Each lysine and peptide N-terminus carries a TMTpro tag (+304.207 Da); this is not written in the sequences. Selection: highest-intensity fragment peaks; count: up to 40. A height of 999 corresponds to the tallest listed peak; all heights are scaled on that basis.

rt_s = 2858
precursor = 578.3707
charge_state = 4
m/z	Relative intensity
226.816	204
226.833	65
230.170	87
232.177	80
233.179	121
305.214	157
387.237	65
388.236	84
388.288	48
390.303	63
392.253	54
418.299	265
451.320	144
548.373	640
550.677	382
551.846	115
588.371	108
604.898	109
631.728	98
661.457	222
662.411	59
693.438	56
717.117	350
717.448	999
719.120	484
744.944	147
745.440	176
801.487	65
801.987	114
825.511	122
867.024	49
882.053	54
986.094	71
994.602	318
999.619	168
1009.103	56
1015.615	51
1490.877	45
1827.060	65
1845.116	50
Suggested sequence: IHKDKDIPK
Estimated probability: 0.99
Mods: only the fixed ones
Formula: C81[13C]28H184N18[15N]8O26
Protein's organism: Bdellovibrio bacteriovorus
Observed mass: 2309.454 Da
Order not shown by the fragments: H2-K3, K5-D6
What each peak is: 451.320 [y1], 548.373 [y2], 661.457 [y3], 604.898 [y5(2+)], 662.411 [y6(2+)], 631.728 [y8(3+)], 418.299 [b1], 551.846 [b4(2+)], 825.511 [b6(2+)], 550.677 [b6(3+)], 882.053 [b7(2+)], 588.371 [b7(3+)], 390.303 [a1], 305.214 [whole tag]

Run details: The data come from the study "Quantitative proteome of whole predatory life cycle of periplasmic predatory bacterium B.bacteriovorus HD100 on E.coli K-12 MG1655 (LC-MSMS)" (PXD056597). In terms of species, the sample is from Bdellovibrio bacteriovorus HD100. Experimental condition: strain: HD100 and K-12 MG1655; material: cell pellet; genotype: wild type; medium: Ca/HEPES buffer. The protease used was trypsin. MS instrument: Orbitrap Fusion Lumos.